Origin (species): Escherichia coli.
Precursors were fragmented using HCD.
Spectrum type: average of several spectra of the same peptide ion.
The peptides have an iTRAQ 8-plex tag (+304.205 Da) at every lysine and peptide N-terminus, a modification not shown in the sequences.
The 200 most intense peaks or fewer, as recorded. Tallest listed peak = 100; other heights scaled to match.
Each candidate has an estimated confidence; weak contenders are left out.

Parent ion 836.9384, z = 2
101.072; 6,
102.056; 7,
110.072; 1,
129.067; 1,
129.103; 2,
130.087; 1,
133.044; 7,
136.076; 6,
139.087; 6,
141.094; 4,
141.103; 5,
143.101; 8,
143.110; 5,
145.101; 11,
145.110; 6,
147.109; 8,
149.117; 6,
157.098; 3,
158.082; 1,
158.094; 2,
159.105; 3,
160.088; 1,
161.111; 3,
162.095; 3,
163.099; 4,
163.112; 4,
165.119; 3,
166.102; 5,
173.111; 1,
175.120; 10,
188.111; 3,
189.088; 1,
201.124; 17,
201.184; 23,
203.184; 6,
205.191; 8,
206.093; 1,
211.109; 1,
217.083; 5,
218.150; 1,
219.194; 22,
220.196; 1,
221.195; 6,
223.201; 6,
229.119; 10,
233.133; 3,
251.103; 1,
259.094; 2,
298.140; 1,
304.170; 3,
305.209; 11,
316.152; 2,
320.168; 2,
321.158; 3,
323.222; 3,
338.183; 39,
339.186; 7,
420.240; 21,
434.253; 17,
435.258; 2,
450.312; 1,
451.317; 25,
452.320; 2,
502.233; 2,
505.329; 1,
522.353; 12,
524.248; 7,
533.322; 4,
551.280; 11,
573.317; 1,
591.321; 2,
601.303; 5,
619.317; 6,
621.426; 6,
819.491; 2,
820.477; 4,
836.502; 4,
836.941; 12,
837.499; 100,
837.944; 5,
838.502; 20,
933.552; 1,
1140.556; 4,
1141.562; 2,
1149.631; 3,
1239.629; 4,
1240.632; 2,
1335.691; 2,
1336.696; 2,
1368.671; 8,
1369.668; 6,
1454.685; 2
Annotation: 175.120 is y1 +R, 338.183 is y2 +Y, 524.248 is y4 +AD, 1140.556 is y10, 1239.629 is y11 +V, 434.253 is b1 +E, 533.322 is b2 +V, 820.477 is b5 +SSL, 933.552 is b6 +L, 1149.631 is b8 +TD, 1335.691 is b10 +AD, 158.094 is y1-NH3, 320.168 is y2-H2O, 321.158 is y2-NH3, 505.329 is a2, 836.941 is precursor++, 102.056 is Imm-E, 136.076 is Imm-Y, 305.209 is intact tag, 339.186 is y2 isotope, 435.258 is b1 isotope, 1141.562 is y10 isotope, 1240.632 is y11 isotope, 1336.696 is b10 isotope
Peptide: EVSSLLTDADYR
Conf.: very strong, 99%
PTMs: only the fixed ones; Elemental formula: C65[13C]7H117N18[15N]O26; Calculated monoisotopic mass: 1671.8622 Da; Intensity explained: 25%; Cleavages seen: 7 of 11; Protein match: 3-deoxy-D-manno-octulosonic acid transferase (waaA, P0AC75); Species: Escherichia coli